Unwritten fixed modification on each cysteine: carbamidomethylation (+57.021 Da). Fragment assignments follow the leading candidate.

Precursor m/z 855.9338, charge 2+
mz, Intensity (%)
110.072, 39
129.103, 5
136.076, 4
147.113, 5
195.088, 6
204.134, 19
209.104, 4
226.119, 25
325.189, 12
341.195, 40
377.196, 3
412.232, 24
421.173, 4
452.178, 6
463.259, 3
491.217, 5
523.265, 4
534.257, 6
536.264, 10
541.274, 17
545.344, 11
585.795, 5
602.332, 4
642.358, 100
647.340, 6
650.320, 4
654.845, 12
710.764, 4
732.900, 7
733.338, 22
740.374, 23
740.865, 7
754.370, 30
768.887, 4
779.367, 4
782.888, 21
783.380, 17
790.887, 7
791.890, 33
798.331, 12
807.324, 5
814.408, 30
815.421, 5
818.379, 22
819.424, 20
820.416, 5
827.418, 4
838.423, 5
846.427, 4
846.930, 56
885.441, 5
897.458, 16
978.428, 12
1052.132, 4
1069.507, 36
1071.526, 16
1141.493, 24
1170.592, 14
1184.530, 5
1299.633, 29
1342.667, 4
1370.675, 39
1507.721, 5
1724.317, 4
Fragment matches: {"y1": 147.11, "y2": 204.13, "y3": 341.20, "y4": 412.23, "y5": 541.27, "y8": 897.46, "y10": 1069.51, "y11": 1184.53, "b6": 642.36, "b8": 814.41, "b9": 885.44, "b10": 1071.53, "b10(2+)": 536.26, "b11": 1170.59, "b11(2+)": 585.80, "b12": 1299.63, "b12(2+)": 650.32, "b13": 1370.68, "b14": 1507.72, "b14(2+)": 754.37, "b15(2+)": 782.89, "y1-18": 129.10, "y5-18": 523.27, "y15-17(2+)": 790.89, "precursor-18(2+)": 846.93, "int. HG": 195.09, "int. AH": 209.10, "imm H": 110.07}
Proposed peptides:
- IVRASN(deam)GDAWVEAHGK (99%)
Theoretical neutral mass: 1709.8485 Da | Matched intensity: 63% | Bonds covered: 10 of 15 | Source protein: Stress-70 protein, mitochondrial (HSPA9, P38646) | Stretches of unproven order: I1-S5, G7-D8

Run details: Organism(s): Homo sapiens. Sample details: material: colorectal tissue, microdissected cells (FFPE); clinical group: adenoma. Digestion was done with trypsin. Frag. method: HCD.